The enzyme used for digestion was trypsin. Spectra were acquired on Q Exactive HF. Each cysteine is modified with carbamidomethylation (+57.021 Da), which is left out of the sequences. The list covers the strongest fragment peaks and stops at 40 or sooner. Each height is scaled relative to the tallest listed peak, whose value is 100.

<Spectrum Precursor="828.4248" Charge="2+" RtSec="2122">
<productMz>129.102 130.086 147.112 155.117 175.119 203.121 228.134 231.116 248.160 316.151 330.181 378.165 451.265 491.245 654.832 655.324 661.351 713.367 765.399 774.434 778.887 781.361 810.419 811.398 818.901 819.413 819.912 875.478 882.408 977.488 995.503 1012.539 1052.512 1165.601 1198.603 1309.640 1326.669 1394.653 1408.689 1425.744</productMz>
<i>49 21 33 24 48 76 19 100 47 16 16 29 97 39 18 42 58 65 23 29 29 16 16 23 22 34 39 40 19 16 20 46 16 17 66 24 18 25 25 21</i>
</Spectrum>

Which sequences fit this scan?
VMVQGEHTIGLNETK 0.99

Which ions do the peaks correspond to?
mz,ion
231.116,b2
203.121,a2
1198.603,y11
713.367,y13²⁺
661.351,y6
129.102,y1-H2O
248.160,y2
1012.539,y9
655.324,y12-NH3²⁺
875.478,y8
491.245,y4
819.912,parent-NH3²⁺
819.413,parent-H2O²⁺
147.112,y1
774.434,y7
778.887,y14²⁺
1408.689,b13
1309.640,y12-NH3
1425.744,y13
130.086,y1-NH3
995.503,b9
228.134,internal-VQ
882.408,b8
654.832,y12-H2O²⁺
1326.669,y12
1165.601,b11
977.488,b9-H2O
781.361,b7
1052.512,b10
330.181,b3

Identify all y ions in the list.
y1, y2, y4, y6, y7, y8, y9, y11, y12, y13 and y14.

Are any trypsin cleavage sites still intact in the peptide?
None present.

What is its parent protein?
Enoyl-CoA delta isomerase 1, mitochondrial (A0A7M7Q8H0), residues 172 to 186 (not unique: other genes encoding it, 1).